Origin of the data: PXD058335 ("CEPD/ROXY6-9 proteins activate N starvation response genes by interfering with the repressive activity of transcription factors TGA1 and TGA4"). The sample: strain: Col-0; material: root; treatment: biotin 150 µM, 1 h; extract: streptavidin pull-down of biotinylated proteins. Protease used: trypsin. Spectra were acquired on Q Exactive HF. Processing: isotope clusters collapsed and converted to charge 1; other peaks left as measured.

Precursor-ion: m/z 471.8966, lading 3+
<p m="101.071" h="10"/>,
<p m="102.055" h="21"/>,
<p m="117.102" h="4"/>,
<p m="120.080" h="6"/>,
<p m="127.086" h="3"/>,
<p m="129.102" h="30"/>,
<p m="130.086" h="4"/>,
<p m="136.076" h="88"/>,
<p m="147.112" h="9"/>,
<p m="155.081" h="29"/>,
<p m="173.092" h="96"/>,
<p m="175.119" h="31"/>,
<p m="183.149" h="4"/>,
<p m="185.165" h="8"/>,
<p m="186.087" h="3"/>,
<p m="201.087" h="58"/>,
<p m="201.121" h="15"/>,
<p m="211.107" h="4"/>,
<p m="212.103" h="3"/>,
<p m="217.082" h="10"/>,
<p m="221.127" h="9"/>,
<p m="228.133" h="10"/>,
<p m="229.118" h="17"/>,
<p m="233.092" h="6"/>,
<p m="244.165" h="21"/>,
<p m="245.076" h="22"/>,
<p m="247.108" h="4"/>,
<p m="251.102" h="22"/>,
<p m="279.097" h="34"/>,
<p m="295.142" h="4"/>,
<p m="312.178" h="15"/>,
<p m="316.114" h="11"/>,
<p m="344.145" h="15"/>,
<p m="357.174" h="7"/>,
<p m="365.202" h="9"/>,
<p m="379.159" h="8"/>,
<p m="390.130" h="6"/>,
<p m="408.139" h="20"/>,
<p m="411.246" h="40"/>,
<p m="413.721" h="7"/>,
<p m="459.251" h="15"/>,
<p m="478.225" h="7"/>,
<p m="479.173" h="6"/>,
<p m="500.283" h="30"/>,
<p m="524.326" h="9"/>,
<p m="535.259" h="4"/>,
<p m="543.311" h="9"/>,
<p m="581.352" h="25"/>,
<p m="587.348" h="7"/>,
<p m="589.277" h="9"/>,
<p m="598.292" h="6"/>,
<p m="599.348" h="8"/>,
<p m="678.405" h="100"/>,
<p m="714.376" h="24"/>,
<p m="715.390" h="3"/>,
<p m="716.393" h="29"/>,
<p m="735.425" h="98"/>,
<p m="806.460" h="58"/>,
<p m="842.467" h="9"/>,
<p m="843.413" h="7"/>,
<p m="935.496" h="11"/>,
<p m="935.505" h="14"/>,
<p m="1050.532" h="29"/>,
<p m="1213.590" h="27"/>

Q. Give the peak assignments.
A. 175.119 = y1, 312.178 = y2, 411.246 = y3, 524.326 = y4, 581.352 = y5, 678.405 = y6, 735.425 = y7, 806.460 = y8, 935.505 = y9, 1050.532 = y10, 1213.590 = y11, 201.087 = b2, 479.173 = b4, 459.251 = y9-H2O²⁺, 598.292 = y11-H2O²⁺, 173.092 = a2, 127.086 = int. GP-CO, 155.081 = int. GP, 212.103 = int. GPG, 217.082 = int. DE-CO, 245.076 = int. DE, 251.102 = int. YD-CO, 279.097 = int. YD, 316.114 = int. DEA, 390.130 = int. EYD-H2O, 408.139 = int. EYD, 102.055 = imm. E, 136.076 = imm. Y

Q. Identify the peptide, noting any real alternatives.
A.
1. AEYDEAGPGIVHR, 0.99